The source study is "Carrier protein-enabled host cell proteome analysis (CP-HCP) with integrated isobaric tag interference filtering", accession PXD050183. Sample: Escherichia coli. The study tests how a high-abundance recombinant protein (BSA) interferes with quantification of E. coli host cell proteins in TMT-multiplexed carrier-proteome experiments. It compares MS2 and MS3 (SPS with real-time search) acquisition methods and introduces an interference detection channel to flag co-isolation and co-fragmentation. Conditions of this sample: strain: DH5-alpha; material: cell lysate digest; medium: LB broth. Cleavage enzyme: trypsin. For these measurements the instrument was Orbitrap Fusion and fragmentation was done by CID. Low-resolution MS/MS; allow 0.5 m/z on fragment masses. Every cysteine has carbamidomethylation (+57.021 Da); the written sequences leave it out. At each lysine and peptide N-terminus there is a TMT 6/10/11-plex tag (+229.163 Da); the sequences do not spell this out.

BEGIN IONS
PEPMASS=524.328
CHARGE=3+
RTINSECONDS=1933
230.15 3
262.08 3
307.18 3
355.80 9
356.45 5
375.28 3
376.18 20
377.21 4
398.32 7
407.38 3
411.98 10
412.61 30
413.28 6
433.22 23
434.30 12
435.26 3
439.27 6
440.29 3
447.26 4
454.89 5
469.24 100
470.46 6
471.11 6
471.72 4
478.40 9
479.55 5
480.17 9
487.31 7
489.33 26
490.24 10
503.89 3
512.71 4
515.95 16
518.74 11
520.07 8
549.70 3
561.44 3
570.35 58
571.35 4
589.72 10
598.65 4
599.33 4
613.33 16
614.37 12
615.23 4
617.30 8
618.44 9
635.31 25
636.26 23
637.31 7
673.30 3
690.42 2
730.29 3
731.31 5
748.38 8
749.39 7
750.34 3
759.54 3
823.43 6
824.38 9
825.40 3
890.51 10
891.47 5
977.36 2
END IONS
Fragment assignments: b5^2 (355.80) | y1 (376.18) | y1 iso1 (377.21) | b6^2 (412.61) | y2 (433.22) | b7^2 (469.24) | y7^2 (480.17) | b4 (613.33) | y4-H2O (617.30) | y4 (635.31) | y5 (748.38) | b6 (823.43)
Top candidate: ALAQPLIDSGK
Posterior probability: 0.99
Lower-ranked matches: -
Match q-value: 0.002; Protein: 2,4-dienoyl-CoA reductase [(2E)-enoyl-CoA-producing] (fadH, P42593); Organism: Escherichia coli; Residues whose order the peaks leave open: A1-Q4, D8-S9